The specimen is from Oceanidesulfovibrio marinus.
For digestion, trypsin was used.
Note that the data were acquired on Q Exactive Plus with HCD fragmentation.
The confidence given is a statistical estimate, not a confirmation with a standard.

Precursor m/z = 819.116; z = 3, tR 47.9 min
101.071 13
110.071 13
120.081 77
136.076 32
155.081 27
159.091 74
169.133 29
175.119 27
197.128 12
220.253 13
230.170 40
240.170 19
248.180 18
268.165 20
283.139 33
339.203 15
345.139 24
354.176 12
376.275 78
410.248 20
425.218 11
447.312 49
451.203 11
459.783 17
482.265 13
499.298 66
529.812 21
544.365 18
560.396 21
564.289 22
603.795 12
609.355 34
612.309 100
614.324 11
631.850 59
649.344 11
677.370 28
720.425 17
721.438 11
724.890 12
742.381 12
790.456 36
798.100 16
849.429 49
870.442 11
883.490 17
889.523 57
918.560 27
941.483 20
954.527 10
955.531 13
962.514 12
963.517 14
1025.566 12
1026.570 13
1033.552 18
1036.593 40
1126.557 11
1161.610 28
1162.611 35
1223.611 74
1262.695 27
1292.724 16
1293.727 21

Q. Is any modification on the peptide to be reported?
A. Nope.

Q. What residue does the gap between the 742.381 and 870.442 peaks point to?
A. A residue mass of 128.059, that of glutamine (Q), matches the observed gap of 128.061.

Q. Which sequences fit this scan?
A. NQAHLLLVFPVPGQAQQDGPGLR
Estimated confidence: 0.99

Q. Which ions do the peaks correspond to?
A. [(612.31, "y_12++"), (120.08, "immonium F"), (1223.61, "y_12"), (499.30, "y_5"), (889.52, "b_8"), (1036.59, "b_9"), (790.46, "b_7"), (283.14, "int. PGQ"), (677.37, "b_6"), (175.12, "y_1"), (564.29, "b_5"), (941.48, "y_9"), (268.17, "int. PGL"), (110.07, "immonium H"), (101.07, "immonium Q"), (742.38, "y_7"), (354.18, "int. PGQA"), (603.80, "y_12-NH3++"), (451.20, "b_4"), (614.32, "y_6"), (870.44, "y_8"), (1126.56, "y_11")]

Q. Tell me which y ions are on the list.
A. y1, y5, y6, y7, y8, y9, y11 and y12.

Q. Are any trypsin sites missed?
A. Missed sites: 0.